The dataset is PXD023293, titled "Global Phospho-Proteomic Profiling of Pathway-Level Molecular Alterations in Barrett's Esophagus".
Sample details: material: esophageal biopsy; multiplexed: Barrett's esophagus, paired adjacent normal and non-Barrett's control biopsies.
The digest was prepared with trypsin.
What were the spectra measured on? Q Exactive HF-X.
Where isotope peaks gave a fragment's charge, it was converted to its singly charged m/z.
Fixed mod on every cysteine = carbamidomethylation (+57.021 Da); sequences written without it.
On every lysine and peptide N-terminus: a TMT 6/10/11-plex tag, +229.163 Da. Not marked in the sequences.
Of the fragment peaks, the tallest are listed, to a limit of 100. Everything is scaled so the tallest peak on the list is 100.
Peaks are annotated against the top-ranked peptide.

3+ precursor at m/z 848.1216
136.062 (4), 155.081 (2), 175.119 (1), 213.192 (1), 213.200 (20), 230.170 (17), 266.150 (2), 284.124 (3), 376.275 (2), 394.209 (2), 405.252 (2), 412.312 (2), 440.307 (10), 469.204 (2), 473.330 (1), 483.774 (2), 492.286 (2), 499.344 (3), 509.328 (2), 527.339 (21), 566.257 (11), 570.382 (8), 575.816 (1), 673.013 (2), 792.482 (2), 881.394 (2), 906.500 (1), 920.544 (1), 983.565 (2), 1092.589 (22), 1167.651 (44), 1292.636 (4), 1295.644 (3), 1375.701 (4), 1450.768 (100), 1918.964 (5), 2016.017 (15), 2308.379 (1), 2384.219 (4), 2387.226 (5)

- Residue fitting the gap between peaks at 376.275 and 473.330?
  The gap amounts to 97.055; the matching residue is proline (P) at residue mass 97.053.

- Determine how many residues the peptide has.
  Its length is 20 residues.

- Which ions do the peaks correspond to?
  y1+ at 376.275, y2+ at 473.330, y3+ at 570.382, y6+ at 983.565, y6++ at 492.286, y8+ at 1167.651, y11+ at 1450.768, y16+ at 1918.964, y17+ at 2016.017, b2+ at 440.307, b3+ at 527.339, b6+ at 792.482, b7+ at 920.544, b9+ at 1092.589, b12+ at 1375.701, y6-NH3++ at 483.774, y8-NH3++ at 575.816, b3-H2O+ at 509.328, a2+ at 412.312, a3+ at 499.344, internal-PG at 155.081, internal-PPA at 266.150, internal-PGE at 284.124, internal-PPAQ at 394.209, internal-PAQGD at 469.204, internal-PPAQGD at 566.257, tag ion at 230.170

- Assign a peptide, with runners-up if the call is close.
  PLSPPAQGDPGEPSPCRPPK
Match probability: 0.99